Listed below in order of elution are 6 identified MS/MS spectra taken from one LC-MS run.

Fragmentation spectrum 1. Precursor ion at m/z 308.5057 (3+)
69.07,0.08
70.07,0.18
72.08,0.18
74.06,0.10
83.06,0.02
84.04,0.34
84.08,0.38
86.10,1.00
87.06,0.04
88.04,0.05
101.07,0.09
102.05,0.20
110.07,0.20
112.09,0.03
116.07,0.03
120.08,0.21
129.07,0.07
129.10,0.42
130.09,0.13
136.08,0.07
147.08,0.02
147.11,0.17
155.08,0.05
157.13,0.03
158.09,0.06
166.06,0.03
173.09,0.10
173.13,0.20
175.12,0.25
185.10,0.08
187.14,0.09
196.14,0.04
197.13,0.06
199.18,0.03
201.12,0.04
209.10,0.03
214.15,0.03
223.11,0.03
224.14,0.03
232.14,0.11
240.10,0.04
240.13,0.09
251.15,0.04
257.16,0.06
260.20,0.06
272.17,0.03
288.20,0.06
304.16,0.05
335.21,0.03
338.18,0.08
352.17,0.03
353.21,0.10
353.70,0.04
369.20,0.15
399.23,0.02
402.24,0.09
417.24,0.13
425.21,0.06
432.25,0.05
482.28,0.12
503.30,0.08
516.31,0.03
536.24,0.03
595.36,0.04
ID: AEQLIHGR
Confidence in the match: 98%
Calculated mass: 922.4985 Da
Fragment assignments: 84.04: imm. E-H2O | 86.10: imm. L/I | 101.07: imm. Q | 102.05: imm. E | 110.07: imm. H | 112.09: imm. R-NH3 | 158.09: y1-NH3 | 173.09: a2 | 175.12: y1 | 185.10: y3++ | 232.14: y2 | 352.17: y3-NH3 | 353.70: y6-NH3++ | 369.20: y3 | 482.28: y4 | 595.36: y5

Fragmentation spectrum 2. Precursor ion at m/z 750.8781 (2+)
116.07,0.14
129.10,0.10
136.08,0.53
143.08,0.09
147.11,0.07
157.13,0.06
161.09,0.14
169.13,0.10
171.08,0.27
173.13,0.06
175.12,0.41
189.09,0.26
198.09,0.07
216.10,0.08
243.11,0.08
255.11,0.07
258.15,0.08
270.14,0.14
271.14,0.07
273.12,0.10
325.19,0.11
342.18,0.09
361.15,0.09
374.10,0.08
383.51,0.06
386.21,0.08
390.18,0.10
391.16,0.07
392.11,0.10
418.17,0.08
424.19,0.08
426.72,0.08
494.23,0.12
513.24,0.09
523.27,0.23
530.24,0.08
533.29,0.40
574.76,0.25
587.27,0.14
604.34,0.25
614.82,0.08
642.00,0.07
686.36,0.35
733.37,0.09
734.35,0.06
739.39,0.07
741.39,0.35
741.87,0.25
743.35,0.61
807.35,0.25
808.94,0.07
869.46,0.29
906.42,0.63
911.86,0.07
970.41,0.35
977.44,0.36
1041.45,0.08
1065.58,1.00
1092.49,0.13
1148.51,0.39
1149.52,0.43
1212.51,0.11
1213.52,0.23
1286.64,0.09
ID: QSGYPVQHTVQTR
Confidence in the match: 99%
Calculated mass: 1499.7481 Da
Fragment assignments: 136.08: imm. Y | 175.12: y1 | 198.09: b2-H2O | 216.10: b2 | 255.11: b3-H2O | 258.15: y2-H2O | 273.12: b3 | 325.19: int. PVQ | 386.21: y3-H2O | 418.17: b4-H2O | 426.72: y7-NH3++ | 533.29: y9++ | 604.34: y5 | 614.82: y10++ | 741.39: y6 | 741.87: p-H2O++ | 869.46: y7 | 1065.58: y9

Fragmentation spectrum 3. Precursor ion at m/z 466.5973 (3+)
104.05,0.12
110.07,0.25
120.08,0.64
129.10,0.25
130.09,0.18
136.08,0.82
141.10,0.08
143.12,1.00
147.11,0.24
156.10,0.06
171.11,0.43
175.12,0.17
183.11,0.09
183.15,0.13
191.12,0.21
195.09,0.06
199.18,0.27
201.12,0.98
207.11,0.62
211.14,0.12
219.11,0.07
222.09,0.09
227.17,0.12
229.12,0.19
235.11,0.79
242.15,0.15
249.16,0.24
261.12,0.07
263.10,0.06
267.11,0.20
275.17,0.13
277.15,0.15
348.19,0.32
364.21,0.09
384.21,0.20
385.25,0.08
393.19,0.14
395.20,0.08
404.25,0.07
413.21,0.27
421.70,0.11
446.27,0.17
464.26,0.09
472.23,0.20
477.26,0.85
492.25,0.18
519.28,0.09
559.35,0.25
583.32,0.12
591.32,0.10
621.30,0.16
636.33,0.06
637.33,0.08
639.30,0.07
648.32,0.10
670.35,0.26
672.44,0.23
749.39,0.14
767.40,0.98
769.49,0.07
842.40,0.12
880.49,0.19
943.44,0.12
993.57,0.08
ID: AVAYLLPSGLHEK
Confidence in the match: 99%
Calculated mass: 1396.7715 Da
Fragment assignments: 110.07: imm. H | 129.10: y1-H2O | 130.09: y1-NH3 | 136.08: imm. Y | 143.12: a2 | 147.11: y1 | 171.11: b2 | 207.11: y3++ | 242.15: b3 | 348.19: int. AYL | 384.21: y7++ | 395.20: y3-H2O | 413.21: y3 | 492.25: int. PSGLH | 583.32: y5 | 621.30: int. PSGLHE | 670.35: y6 | 749.39: y7-H2O | 767.40: y7 | 880.49: y8 | 993.57: y9
Another precursor seems to contribute: DLLLTGHEDGTVK [z=3] - 229.12: b2 | 404.25: y4 | 519.28: y5 | 648.32: y6 | 842.40: y8 | 943.44: y9

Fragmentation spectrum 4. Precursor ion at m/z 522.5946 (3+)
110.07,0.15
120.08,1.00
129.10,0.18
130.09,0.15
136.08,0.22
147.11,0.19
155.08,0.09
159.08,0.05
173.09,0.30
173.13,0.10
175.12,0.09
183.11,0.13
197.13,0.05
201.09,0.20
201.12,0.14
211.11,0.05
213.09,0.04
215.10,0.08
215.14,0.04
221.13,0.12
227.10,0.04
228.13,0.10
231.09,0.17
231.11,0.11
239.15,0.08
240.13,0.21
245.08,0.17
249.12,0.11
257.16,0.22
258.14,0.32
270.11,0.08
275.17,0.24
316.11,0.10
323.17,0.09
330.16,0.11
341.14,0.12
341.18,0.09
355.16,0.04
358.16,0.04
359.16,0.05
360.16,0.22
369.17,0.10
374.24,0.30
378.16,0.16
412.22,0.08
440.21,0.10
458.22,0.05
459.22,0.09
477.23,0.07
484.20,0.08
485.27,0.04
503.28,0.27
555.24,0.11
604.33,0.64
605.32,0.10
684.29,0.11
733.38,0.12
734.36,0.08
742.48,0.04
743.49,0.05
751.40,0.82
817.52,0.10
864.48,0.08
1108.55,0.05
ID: AEGTVDEIFTEVQK
Confidence in the match: 99%
Calculated mass: 1564.7621 Da
Fragment assignments: 120.08: imm. F | 129.10: y1-H2O | 130.09: y1-NH3 | 147.11: y1 | 159.08: int. GT | 173.09: a2 | 173.13: int. TV-CO | 183.11: int. TV-H2O | 201.09: b2 | 201.12: int. TV | 215.10: int. VD | 221.13: int. FT-CO | 228.13: int. VQ | 231.11: int. FT-H2O | 245.08: int. DE | 249.12: int. FT | 257.16: y2-H2O | 258.14: y2-NH3 | 275.17: y2 | 330.16: int. TEV | 341.14: b4-H2O | 358.16: int. DEI | 359.16: b4 | 360.16: int. FTE-H2O | 374.24: y3 | 378.16: int. FTE | 440.21: b5-H2O | 458.22: b5 | 477.23: int. FTEV | 485.27: y4-H2O | 503.28: y4 | 555.24: b6-H2O | 604.33: y5 | 684.29: b7-H2O | 733.38: y6-H2O | 734.36: y6-NH3 | 751.40: y6 | 864.48: y7 | 1108.55: y9

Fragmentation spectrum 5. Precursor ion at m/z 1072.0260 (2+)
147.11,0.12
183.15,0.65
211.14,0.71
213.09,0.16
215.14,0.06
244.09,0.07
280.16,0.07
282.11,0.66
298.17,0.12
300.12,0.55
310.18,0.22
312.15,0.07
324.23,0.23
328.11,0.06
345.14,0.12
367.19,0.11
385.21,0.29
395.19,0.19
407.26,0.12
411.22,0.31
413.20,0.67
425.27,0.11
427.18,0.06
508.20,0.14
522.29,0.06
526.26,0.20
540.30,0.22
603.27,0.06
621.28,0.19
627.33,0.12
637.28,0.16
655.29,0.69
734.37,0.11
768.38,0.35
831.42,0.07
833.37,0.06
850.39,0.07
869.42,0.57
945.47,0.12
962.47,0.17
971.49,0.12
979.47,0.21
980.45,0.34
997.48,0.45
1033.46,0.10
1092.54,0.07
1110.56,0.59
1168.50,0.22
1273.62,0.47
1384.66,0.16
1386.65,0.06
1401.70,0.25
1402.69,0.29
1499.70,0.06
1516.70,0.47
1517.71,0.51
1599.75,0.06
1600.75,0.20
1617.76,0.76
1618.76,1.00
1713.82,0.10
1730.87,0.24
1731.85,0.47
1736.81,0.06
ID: DSPLLTDQYLQTIEDTYK
Confidence in the match: 98%
Calculated mass: 2142.0368 Da
Fragment assignments: 147.11: y1 | 183.15: int. PL-CO | 211.14: int. PL | 215.14: int. LT | 244.09: int. DQ | 280.16: int. SPL-H2O | 282.11: b3-H2O | 298.17: int. SPL | 300.12: b3 | 310.18: y2 | 324.23: int. PLL | 345.14: int. TDQ | 385.21: a4 | 395.19: b4-H2O | 411.22: y3 | 413.20: b4 | 425.27: int. PLLT | 508.20: int. TDQY | 526.26: y4 | 540.30: int. PLLTD | 627.33: b6 | 637.28: y5-H2O | 655.29: y5 | 768.38: y6 | 869.42: y7 | 962.47: y16-NH3++ | 979.47: y8-H2O | 980.45: y8-NH3 | 997.48: y8 | 1092.54: y9-H2O | 1110.56: y9 | 1273.62: y10 | 1384.66: y11-NH3 | 1401.70: y11 | 1402.69: y11 M+1 | 1499.70: y12-NH3 | 1516.70: y12 | 1517.71: y12 M+1 | 1599.75: y13-H2O | 1600.75: b14-NH3 | 1617.76: y13 | 1618.76: y13 M+1 | 1713.82: y14-NH3

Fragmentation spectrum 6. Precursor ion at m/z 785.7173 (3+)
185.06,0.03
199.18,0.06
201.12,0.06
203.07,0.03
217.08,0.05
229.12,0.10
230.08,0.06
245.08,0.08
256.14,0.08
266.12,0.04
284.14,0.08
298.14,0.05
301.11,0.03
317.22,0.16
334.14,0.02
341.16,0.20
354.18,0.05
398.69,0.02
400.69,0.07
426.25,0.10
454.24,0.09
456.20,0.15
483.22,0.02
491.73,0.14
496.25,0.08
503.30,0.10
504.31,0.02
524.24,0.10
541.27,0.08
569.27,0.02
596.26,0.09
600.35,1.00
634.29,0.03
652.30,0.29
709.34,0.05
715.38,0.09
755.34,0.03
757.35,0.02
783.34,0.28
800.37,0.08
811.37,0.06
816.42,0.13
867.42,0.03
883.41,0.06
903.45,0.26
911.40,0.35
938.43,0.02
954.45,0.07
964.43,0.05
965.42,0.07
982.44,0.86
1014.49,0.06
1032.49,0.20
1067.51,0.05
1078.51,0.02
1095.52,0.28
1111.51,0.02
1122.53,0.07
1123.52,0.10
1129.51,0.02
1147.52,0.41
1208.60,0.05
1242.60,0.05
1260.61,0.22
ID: DSIAAQMQHILDESTDPWGIK
Confidence in the match: 99%
Calculated mass: 2354.1213 Da
Fragment assignments: 185.06: b2-H2O | 201.12: int. SI | 203.07: b2 | 217.08: int. ES | 229.12: int. LD | 245.08: int. DE | 256.14: int. PW-CO | 266.12: int. QH | 284.14: int. PW | 298.14: b3-H2O | 317.22: y3 | 341.16: int. PWG | 454.24: int. PWGI | 491.73: b9++ | 503.30: y4 | 600.35: y5 | 715.38: y6 | 816.42: y7 | 903.45: y8 | 954.45: a9 | 964.43: b9-H2O | 965.42: b9-NH3 | 982.44: b9 | 1014.49: y9-H2O | 1032.49: y9 | 1095.52: b10 | 1129.51: y10-H2O | 1147.52: y10 | 1208.60: b11 | 1242.60: y11-H2O | 1260.61: y11

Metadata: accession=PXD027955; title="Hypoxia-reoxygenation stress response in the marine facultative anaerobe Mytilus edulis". Derived from Mytilus edulis. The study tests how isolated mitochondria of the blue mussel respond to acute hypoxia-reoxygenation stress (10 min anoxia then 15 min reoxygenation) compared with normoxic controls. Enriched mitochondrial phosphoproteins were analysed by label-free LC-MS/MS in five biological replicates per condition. Recorded for this sample: material: digestive gland mitochondria; extract: phosphoprotein enrichment; treatment: normoxic control. Digest: trypsin. Instrument = Q Exactive.